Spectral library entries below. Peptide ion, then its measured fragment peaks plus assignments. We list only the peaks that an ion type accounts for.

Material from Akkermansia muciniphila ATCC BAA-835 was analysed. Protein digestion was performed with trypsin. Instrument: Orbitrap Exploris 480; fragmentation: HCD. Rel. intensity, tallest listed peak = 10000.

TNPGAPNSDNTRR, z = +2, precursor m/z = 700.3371
112.087;204 = immonium R-NH3
129.065;235 = GA internal
155.081;400 = PG internal
175.118;1386 = y1
216.098;1218 = b2
226.118;1161 = PGA internal
353.145;473 = b4-NH3
370.171;458 = b4
414.160;310 = PNSD internal
423.196;212 = b5-H2O
424.182;596 = b5-NH3
441.207;655 = b5
471.722;583 = y8-NH3²⁺
480.237;1590 = y8²⁺
515.751;283 = y9²⁺
529.282;338 = y4-NH3
544.265;230 = y10²⁺
546.311;1833 = y4
583.779;380 = y11-H2O²⁺
584.279;3706 = y11-NH3²⁺
592.791;10000 = y11²⁺
641.295;341 = y12-NH3²⁺
649.814;818 = y12²⁺
691.330;1337 = precursor-H2O²⁺
691.826;2484 = precursor-NH3²⁺
854.359;350 = b9
941.453;374 = y8-H2O
942.440;2098 = y8-NH3
959.463;1627 = y8
1030.497;298 = y9
1070.487;391 = y10-NH3
1087.512;301 = y10
1166.549;204 = y11-H2O
1167.548;667 = y11-NH3
1184.570;735 = y11
1225.560;473 = b12
Match confidence: very strong, 99%